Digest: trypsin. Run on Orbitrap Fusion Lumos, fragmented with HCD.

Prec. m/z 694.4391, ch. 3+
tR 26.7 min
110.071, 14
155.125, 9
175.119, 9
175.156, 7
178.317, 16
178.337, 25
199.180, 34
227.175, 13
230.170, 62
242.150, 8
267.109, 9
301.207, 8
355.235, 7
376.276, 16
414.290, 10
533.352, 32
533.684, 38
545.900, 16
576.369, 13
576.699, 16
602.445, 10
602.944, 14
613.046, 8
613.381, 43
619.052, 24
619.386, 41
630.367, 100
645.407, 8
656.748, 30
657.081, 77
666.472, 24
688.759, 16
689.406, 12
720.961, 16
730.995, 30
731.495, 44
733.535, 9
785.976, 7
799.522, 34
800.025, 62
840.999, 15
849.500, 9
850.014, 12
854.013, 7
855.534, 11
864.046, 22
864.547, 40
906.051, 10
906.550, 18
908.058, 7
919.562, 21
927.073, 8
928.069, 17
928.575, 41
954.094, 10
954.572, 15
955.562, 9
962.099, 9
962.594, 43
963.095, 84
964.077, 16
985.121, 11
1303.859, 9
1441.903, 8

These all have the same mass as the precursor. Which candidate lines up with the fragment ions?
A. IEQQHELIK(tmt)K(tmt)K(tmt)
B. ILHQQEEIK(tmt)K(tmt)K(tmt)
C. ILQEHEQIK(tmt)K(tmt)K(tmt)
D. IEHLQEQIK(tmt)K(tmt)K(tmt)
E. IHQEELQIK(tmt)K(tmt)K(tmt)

The peptide is ILQEHEQIK(tmt)K(tmt)K(tmt) (C).

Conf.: very strong
Annotation: {"230.17": "cleaved tag", "800.03": "y7++ isotope", "731.50": "y6++ isotope", "619.39": "y9+++ isotope", "864.55": "y8++ isotope", "199.18": "a2", "799.52": "y7++", "656.75": "y10+++", "731.00": "y6++", "619.05": "y9+++", "666.47": "y5++", "864.05": "y8++", "919.56": "y9-NH3++", "928.07": "y9++", "688.76": "precursor-NH3+++", "545.90": "y3++", "376.28": "y1", "576.70": "y8+++ isotope", "110.07": "imm H", "602.94": "y4++ isotope", "576.37": "y8+++", "227.18": "b2", "855.53": "y8-NH3++", "602.45": "y4++", "733.54": "y2", "355.24": "b3"}